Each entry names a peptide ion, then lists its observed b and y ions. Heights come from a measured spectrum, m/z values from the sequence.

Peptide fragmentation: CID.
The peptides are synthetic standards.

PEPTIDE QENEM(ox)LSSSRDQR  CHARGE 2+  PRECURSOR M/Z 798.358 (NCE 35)
{303.178, 100%} <y2>
{418.204, 4%} <y3>
{501.194, 2%} <b4>
{548.264, 8%} <y9²⁺>
{574.306, 2%} <y4>
{648.229, 4%} <b5>
{661.338, 4%} <y5>
{669.807, 16%} <y11²⁺>
{711.302, 4%} <b12²⁺>
{734.328, 9%} <y12²⁺>
{761.313, 4%} <b6>
{835.402, 1%} <y7>
{948.486, 1%} <y8>
{1095.521, 1%} <y9>
{1178.511, 3%} <b10>
{1293.538, 88%} <b11>
{1421.596, 1%} <b12>

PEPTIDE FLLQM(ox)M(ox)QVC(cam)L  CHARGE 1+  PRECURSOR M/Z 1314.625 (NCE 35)
{391.201, 1%} <y3>
{502.302, 1%} <b4>
{519.260, 2%} <y4>
{649.338, 6%} <b5>
{666.295, 7%} <y5>
{796.373, 9%} <b6>
{813.330, 16%} <y6>
{924.432, 19%} <b7>
{941.389, 17%} <y7>
{1023.500, 100%} <b8>
{1054.473, 18%} <y8>
{1167.557, 1%} <y9>
{1183.531, 48%} <b9>

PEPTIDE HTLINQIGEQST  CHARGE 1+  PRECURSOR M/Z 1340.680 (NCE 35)
{464.199, 1%} <y4>
{465.282, 6%} <b4>
{521.220, 1%} <y5>
{579.325, 9%} <b5>
{634.304, 4%} <y6>
{707.383, 23%} <b6>
{762.363, 3%} <y7>
{820.468, 69%} <b7>
{876.406, 12%} <y8>
{877.489, 14%} <b8>
{989.490, 17%} <y9>
{1006.532, 70%} <b9>
{1102.574, 9%} <y10>
{1134.590, 100%} <b10>
{1203.622, 40%} <y11>
{1221.622, 78%} <b11>

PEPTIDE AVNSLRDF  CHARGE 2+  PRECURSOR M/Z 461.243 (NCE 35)
{166.086, 2%} <y1>
{171.113, 20%} <b2>
{281.113, 3%} <y2>
{285.156, 7%} <b3>
{319.169, 1%} <y5²⁺>
{321.190, 1%} <b6²⁺>
{372.188, 9%} <b4>
{376.190, 30%} <y6²⁺>
{378.704, 2%} <b7²⁺>
{425.725, 6%} <y7²⁺>
{437.214, 11%} <y3>
{485.272, 1%} <b5>
{550.298, 24%} <y4>
{637.330, 27%} <y5>
{641.373, 5%} <b6>
{751.373, 100%} <y6>
{756.400, 5%} <b7>
{850.442, 1%} <y7>

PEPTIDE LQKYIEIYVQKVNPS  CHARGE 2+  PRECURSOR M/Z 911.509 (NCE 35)
{317.146, 4%} <y3>
{370.245, 2%} <b3>
{386.222, 1%} <y7²⁺>
{416.214, 1%} <y4>
{524.295, 1%} <y9²⁺>
{526.295, 1%} <b8²⁺>
{533.308, 8%} <b4>
{544.309, 9%} <y5>
{575.829, 1%} <b9²⁺>
{645.359, 1%} <y11²⁺>
{646.392, 9%} <b5>
{672.367, 10%} <y6>
{703.906, 1%} <b11²⁺>
{753.440, 11%} <b12²⁺>
{771.436, 17%} <y7>
{775.435, 11%} <b6>
{790.938, 15%} <y13²⁺>
{810.461, 100%} <b13²⁺>
{858.988, 6%} <b14²⁺>
{888.519, 17%} <b7>
{934.499, 25%} <y8>
{1047.583, 13%} <y9>
{1051.582, 14%} <b8>
{1150.651, 16%} <b9>
{1176.626, 16%} <y10>
{1278.709, 11%} <b10>
{1289.710, 10%} <y11>
{1406.804, 5%} <b11>
{1452.773, 9%} <y12>
{1505.873, 18%} <b12>
{1580.868, 3%} <y13>
{1619.916, 15%} <b13>

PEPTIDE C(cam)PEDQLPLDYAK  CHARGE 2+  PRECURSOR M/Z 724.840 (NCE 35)
{218.150, 1%} <y2>
{258.091, 2%} <b2>
{353.692, 1%} <y6²⁺>
{381.213, 12%} <y3>
{387.133, 9%} <b3>
{474.263, 1%} <y8²⁺>
{496.240, 8%} <y4>
{502.160, 13%} <b4>
{596.298, 3%} <y10²⁺>
{609.324, 3%} <y5>
{630.219, 9%} <b5>
{644.825, 16%} <y11²⁺>
{706.377, 100%} <y6>
{743.303, 17%} <b6>
{819.461, 24%} <y7>
{840.356, 1%} <b7>
{947.520, 11%} <y8>
{953.440, 3%} <b8>
{1062.547, 14%} <y9>
{1068.467, 10%} <b9>
{1191.589, 8%} <y10>
{1231.530, 3%} <b10>
{1288.642, 2%} <y11>
{1302.567, 4%} <b11>

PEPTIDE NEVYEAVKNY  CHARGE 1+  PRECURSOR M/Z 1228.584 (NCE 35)
{343.161, 3%} <b3>
{424.219, 20%} <y3>
{506.225, 7%} <b4>
{523.287, 16%} <y4>
{594.325, 18%} <y5>
{635.267, 9%} <b5>
{706.304, 59%} <b6>
{723.367, 14%} <y6>
{805.373, 75%} <b7>
{886.430, 26%} <y7>
{933.468, 10%} <b8>
{985.499, 22%} <y8>
{1047.510, 100%} <b9>
{1114.542, 3%} <y9>

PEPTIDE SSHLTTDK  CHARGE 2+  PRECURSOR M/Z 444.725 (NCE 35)
{147.113, 7%} <y1>
{175.071, 7%} <b2>
{213.111, 1%} <b4²⁺>
{262.140, 2%} <y2>
{289.163, 1%} <y5²⁺>
{312.130, 10%} <b3>
{314.158, 3%} <b6²⁺>
{357.693, 100%} <y6²⁺>
{363.187, 5%} <y3>
{371.672, 1%} <b7²⁺>
{401.209, 11%} <y7²⁺>
{425.214, 10%} <b4>
{464.235, 13%} <y4>
{526.262, 5%} <b5>
{577.319, 20%} <y5>
{627.310, 2%} <b6>
{714.378, 8%} <y6>
{742.337, 11%} <b7>
{801.410, 1%} <y7>

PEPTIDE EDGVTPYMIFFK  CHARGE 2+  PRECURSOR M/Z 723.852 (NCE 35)
{245.077, 1%} <b2>
{294.181, 2%} <y2>
{302.098, 2%} <b3>
{401.167, 9%} <b4>
{424.722, 1%} <y6²⁺>
{441.250, 14%} <y3>
{473.249, 2%} <y7²⁺>
{502.214, 7%} <b5>
{523.773, 13%} <y8²⁺>
{554.334, 5%} <y4>
{573.307, 1%} <y9²⁺>
{599.267, 1%} <b6>
{601.818, 1%} <y10²⁺>
{659.331, 1%} <y11²⁺>
{685.374, 5%} <y5>
{762.330, 1%} <b7>
{848.438, 2%} <y6>
{893.371, 2%} <b8>
{945.490, 100%} <y7>
{1006.455, 6%} <b9>
{1046.538, 81%} <y8>
{1145.606, 2%} <y9>
{1153.523, 1%} <b10>
{1202.628, 6%} <y10>
{1300.592, 1%} <b11>
{1317.655, 1%} <y11>